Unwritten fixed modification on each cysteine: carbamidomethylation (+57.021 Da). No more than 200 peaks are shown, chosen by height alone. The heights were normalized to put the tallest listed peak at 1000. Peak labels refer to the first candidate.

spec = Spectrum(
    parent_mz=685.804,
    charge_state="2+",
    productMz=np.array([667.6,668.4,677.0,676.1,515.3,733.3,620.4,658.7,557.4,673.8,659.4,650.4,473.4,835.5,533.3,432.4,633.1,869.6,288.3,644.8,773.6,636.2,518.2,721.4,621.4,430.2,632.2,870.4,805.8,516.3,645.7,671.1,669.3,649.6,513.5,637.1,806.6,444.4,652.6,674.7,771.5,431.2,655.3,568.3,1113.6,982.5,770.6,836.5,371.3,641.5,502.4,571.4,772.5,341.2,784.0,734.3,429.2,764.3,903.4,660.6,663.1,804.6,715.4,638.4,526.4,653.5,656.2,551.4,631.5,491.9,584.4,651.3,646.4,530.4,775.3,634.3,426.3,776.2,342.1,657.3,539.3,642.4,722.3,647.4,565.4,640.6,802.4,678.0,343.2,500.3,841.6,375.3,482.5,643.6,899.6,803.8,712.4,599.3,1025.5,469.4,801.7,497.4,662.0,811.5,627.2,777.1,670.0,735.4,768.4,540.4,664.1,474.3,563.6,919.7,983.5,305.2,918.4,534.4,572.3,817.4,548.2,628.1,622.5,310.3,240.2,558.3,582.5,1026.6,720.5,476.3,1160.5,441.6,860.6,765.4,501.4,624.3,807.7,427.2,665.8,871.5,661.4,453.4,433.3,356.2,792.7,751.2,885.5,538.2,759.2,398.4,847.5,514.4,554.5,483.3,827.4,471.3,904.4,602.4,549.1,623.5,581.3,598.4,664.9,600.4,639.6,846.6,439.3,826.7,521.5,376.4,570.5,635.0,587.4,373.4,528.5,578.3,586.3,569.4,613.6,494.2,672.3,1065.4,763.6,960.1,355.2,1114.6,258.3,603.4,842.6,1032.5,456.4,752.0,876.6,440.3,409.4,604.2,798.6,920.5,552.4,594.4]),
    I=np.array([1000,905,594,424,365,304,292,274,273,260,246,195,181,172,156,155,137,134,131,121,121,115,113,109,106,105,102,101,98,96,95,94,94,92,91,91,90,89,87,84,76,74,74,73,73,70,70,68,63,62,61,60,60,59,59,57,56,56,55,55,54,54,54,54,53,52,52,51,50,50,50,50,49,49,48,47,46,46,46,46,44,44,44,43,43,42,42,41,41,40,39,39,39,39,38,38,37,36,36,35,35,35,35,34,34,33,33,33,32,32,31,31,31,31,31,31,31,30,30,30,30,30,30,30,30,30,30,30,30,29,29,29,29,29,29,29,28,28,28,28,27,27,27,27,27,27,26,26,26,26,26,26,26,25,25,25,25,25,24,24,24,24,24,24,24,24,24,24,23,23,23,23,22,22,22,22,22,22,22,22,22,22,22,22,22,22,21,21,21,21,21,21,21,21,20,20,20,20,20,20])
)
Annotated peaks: b2-H2O at 240.2, b2 at 258.3, y2 at 288.3, y3 at 375.3, y4 at 432.4, y4 iso1 at 433.3, y5-H2O at 515.3, b4-H2O at 518.2, y5 at 533.3, y5 iso1 at 534.4, y10^2 at 557.4, y6 at 620.4, y6 iso1 at 621.4, b5-H2O at 632.2, b5 at 650.4, b5 iso1 at 651.3, precursor-H2O^2 at 677.0, y7 at 721.4, y7 iso1 at 722.3, b6-H2O at 733.3, y8 at 835.5, y8 iso1 at 836.5, y9 at 982.5, y9 iso1 at 983.5, b10-H2O at 1065.4
Putative peptide: EQMM[Oxidation]NTSTGSLR [firm, 98%]
Chemical formula: C52H91N17O22S2
Share of listed intensity explained: 25%
Bonds covered: 9 of 11

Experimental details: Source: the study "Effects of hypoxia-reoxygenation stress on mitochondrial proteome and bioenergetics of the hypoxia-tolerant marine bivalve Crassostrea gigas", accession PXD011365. The sample derives from Magallana gigas. Sample conditions: material: gill mitochondria; extract: phosphoprotein-enriched mitochondrial proteins. Proteolytic enzyme: trypsin. Fragments were measured at unit resolution, so match them within 0.5 m/z.